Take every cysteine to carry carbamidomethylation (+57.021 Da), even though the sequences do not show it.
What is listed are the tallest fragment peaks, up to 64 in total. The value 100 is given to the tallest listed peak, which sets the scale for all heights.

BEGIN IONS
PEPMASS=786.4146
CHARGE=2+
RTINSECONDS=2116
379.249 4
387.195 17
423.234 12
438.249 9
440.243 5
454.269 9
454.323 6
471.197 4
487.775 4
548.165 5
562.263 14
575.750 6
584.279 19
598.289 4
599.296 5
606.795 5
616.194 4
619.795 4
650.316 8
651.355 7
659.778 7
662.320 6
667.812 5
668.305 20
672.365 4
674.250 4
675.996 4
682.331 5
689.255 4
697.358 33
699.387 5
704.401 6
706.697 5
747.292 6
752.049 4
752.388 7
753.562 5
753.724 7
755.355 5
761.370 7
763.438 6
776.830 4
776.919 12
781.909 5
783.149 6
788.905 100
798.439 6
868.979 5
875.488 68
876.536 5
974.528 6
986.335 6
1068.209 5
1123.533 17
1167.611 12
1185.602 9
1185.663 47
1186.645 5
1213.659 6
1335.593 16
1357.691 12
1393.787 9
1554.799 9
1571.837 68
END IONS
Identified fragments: 423.234 y(3) | 875.488 y(8) | 438.249 y(8)++ | 974.528 y(9) | 487.775 y(9)++ | 1185.663 y(11) | 1357.691 y(13) | 387.195 b(4) | 598.289 b(6) | 697.358 b(7) | 1167.611 y(11)-H2O | 1571.837 prec
Leading candidate: LTGDPNVPAGQVTFR [0.90]
Modified residues: none; Chemical formula: C69H110N20O22; Precursor mass error: +2.7 ppm; Share of listed intensity explained: 39%; Cleavages seen: 5 of 14; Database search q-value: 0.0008; Order taken from the database: L1-T2, G3-D4, P5-N6, P8-V12, T13-R15

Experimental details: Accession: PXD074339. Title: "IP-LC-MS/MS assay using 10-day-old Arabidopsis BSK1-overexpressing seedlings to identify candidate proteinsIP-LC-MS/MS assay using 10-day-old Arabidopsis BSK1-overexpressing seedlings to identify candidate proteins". Organism of origin: Arabidopsis thaliana. Conditions of this sample: material: seedlings; time: 10 days; extract: anti-GFP immunoprecipitation. The peptides result from digestion with trypsin. Which instrument and fragmentation? timsTOF Pro and CID.